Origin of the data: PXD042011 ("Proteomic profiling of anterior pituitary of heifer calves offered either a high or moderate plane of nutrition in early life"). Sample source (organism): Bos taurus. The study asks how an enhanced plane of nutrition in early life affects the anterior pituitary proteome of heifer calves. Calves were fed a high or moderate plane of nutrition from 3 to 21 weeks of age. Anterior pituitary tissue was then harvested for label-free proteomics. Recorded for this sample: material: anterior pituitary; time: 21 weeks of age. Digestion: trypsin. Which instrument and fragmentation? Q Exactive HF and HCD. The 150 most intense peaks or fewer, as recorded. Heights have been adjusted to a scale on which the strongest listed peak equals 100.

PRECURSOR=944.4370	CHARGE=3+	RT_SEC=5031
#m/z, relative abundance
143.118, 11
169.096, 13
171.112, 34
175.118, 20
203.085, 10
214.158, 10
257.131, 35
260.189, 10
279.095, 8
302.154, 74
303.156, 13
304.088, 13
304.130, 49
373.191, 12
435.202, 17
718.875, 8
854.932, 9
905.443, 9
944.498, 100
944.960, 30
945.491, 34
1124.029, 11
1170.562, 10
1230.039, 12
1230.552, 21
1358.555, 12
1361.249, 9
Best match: VAMAPDGNGGLYSALEDHQILEDMER
How sure: 0.90
Formula: C119H187N33O43S2; Matched intensity: 40%; Bond coverage: 8 of 25; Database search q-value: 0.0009; Source protein: UDP-N-acetylglucosamine pyrophosphorylase 1 like 1 (UAP1L1, A0AAA9SCQ9); Residues: 219-244; Measured neutral mass: 2830.289 Da
Explained peaks:
- 143.118: a2
- 169.096: int(AP)
- 171.112: b2
- 175.118: y1
- 203.085: int(AM)
- 302.154: b3
- 303.156: b3+i
- 373.191: b4
- 435.202: y3
- 905.443: y7
- 1124.029: y20²⁺
- 1170.562: y9